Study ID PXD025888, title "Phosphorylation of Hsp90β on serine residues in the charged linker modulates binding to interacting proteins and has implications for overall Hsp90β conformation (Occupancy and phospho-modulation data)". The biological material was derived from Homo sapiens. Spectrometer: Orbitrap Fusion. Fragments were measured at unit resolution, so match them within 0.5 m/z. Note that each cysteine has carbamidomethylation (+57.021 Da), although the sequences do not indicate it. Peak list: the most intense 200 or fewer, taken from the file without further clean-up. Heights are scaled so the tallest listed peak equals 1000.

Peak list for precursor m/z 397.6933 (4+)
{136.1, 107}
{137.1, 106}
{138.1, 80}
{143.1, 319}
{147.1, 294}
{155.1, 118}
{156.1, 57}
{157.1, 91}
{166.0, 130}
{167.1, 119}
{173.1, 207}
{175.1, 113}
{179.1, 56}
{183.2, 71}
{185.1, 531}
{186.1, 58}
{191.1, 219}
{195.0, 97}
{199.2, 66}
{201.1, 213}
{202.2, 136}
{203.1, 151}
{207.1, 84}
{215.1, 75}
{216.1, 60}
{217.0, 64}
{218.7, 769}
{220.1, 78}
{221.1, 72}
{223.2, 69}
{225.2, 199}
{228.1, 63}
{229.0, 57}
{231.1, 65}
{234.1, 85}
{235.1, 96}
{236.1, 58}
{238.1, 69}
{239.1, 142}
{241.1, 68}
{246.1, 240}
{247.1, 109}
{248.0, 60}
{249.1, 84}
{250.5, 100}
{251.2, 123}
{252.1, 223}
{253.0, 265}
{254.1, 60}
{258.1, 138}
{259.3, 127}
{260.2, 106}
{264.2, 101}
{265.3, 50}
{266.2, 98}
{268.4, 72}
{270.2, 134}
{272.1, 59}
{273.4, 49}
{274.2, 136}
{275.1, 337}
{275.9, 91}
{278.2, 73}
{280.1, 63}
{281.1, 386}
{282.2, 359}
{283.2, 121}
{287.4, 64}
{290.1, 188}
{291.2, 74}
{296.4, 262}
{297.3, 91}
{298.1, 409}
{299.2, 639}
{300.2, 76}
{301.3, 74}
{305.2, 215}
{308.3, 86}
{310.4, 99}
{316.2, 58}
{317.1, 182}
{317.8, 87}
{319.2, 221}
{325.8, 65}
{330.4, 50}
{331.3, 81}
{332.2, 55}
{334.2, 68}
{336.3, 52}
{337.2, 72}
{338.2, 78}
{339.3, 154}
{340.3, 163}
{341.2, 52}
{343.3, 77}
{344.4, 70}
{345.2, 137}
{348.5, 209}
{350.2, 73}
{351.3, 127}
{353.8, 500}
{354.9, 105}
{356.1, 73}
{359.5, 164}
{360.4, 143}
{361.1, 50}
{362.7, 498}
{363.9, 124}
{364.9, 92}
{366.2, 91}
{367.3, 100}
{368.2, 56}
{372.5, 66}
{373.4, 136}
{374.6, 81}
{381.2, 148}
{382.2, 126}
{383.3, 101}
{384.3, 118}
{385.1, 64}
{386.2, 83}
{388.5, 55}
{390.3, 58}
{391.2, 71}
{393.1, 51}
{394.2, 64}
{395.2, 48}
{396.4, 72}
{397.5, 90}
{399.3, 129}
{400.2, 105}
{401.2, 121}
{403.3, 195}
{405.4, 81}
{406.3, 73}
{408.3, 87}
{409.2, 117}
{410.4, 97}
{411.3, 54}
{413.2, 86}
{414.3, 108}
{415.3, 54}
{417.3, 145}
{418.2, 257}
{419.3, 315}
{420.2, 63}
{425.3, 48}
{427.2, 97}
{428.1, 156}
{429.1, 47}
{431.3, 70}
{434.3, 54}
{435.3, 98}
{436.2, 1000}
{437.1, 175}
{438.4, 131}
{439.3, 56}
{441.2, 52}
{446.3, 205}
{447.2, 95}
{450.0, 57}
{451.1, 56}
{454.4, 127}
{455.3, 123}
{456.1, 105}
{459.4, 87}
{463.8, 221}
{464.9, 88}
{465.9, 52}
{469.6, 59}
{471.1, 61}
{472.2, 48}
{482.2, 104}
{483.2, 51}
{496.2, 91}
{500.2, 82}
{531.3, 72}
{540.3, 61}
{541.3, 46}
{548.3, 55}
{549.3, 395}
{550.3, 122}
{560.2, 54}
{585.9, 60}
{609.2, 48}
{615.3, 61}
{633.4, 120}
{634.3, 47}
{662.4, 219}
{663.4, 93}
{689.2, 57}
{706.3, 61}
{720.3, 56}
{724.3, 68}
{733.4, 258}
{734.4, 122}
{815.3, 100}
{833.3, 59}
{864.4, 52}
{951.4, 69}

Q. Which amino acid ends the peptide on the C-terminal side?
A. R, that is, arginine.

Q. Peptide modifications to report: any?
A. Yes, a heavy SILAC label on R13.

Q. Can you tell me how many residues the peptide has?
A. The peptide has 13 residues.

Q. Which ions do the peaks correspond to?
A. 185.1 y1+, 299.2 y2+, 436.2 y3+, 218.7 y3++, 549.3 y4+, 275.1 y4++, 662.4 y5+, 733.4 y6+, 367.3 y6++, 951.4 y8+, 298.1 b2+, 500.2 b4+, 724.3 b6+, 362.7 b6++, 463.8 b8++, 418.2 y3-H2O+, 482.2 b4-H2O+, 353.8 b6-H2O++, 419.3 b7-H2O++, 437.1 y3+ isotope, 550.3 y4+ isotope, 663.4 y5+ isotope, 734.4 y6+ isotope

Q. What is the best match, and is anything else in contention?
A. {"CHTTHSMALIHNR[Label:13C(6)15N(4)]": 0.99}

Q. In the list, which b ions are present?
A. b2, b4, b6 and b8.